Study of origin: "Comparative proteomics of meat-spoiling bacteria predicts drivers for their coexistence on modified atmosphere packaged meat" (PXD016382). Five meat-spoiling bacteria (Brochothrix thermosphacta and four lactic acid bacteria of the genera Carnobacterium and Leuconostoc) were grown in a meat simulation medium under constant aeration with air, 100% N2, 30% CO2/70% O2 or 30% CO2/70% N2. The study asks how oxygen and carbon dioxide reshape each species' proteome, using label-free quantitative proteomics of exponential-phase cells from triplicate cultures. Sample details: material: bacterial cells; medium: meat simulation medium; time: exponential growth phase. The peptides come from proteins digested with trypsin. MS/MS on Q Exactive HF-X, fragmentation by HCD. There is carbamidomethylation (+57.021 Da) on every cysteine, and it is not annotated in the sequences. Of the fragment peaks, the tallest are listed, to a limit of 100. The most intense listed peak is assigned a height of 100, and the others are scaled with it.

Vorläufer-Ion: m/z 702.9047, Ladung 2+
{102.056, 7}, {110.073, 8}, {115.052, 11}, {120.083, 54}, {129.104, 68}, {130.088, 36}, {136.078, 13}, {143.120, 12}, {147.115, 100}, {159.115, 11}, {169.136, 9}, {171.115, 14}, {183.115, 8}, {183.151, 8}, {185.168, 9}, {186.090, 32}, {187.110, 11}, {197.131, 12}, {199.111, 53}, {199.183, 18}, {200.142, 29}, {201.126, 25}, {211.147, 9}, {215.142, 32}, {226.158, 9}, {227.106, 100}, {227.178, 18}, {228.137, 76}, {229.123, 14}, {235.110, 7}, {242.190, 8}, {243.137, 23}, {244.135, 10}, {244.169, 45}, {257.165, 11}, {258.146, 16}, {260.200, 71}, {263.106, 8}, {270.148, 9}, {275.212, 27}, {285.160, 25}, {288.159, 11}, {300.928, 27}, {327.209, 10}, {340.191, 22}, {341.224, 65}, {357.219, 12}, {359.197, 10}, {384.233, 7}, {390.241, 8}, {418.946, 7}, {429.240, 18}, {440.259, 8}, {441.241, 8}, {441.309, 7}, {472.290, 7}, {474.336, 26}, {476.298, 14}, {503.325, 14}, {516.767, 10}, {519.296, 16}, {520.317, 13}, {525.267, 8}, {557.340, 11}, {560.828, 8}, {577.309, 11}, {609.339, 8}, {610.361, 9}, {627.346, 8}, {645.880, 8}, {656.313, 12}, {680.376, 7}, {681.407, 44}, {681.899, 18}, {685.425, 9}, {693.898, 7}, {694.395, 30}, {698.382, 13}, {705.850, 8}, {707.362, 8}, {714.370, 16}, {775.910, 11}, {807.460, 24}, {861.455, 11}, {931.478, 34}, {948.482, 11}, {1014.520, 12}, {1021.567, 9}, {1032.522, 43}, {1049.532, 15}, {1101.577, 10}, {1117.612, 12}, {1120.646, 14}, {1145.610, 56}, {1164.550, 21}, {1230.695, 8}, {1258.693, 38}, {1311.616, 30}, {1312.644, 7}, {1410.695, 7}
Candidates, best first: {"[+43.0058]-AAVVERFDTILK": 0.75}
Observed mass: 1403.795 Da
Peak assignments: {"y1+ +K": 147.115, "y2+ +L": 260.200, "y4+ +TI": 474.336, "y8+": 1021.567, "y9+ +V": 1120.646, "y9++": 560.828, "y10++ +V": 610.361, "y11++ +A": 645.880, "b1+ +[+43.0058]-A": 115.052, "b2+ +A": 186.090, "b3+ +V": 285.160, "b4+ +V": 384.233, "b8+": 931.478, "b9+ +T": 1032.522, "b9++": 516.767, "b10+ +I": 1145.610, "b11+ +L": 1258.693, "y1-H2O+": 129.104, "y1-NH3+": 130.088, "y2-H2O+": 242.190, "b9-H2O+": 1014.520, "a3+": 257.165, "a10+": 1117.612, "a11+": 1230.695, "precursor-H2O++": 693.898, "precursor-NH3++": 694.395, "E immonium": 102.056, "F immonium": 120.083}